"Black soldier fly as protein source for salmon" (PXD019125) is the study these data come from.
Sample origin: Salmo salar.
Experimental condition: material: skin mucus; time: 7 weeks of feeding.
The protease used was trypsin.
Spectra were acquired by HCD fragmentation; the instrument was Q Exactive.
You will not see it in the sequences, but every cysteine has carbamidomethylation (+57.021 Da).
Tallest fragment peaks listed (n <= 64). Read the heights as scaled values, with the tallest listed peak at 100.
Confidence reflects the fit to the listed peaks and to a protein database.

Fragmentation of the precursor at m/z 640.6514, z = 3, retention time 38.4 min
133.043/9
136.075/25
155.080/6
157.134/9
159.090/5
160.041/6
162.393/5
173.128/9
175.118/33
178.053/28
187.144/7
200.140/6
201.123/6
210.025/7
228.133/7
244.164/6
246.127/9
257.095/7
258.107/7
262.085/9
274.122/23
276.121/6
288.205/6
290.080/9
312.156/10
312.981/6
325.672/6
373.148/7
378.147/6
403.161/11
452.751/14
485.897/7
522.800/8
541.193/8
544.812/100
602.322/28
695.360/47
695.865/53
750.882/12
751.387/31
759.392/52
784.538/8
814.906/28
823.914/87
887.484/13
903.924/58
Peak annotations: y1 = 175.12, y8^2+ = 452.75, y10^2+ = 544.81, y11^2+ = 602.32, y12^2+ = 695.36, y13^2+ = 759.39, y14^2+ = 823.91, y15^2+ = 903.92, b2 = 274.12, b3 = 403.16, y13-NH3^2+ = 750.88, y14-H2O^2+ = 814.91, a2 = 246.13, internal SL-CO = 173.13, internal SL = 201.12, internal EQ = 258.11, internal CE-CO = 262.09, internal CE = 290.08, internal WDA = 373.15, imm. C(cam) = 133.04, imm. W = 159.09, y12^2+ 13C = 695.87
Putative IDs:
#1 ICEQWDALGSLTQSRR (99%)
Error: +0.2 ppm; Neutral mass: 1918.932 Da; Order not fixed by the main ion series: A7-L8, G9-R15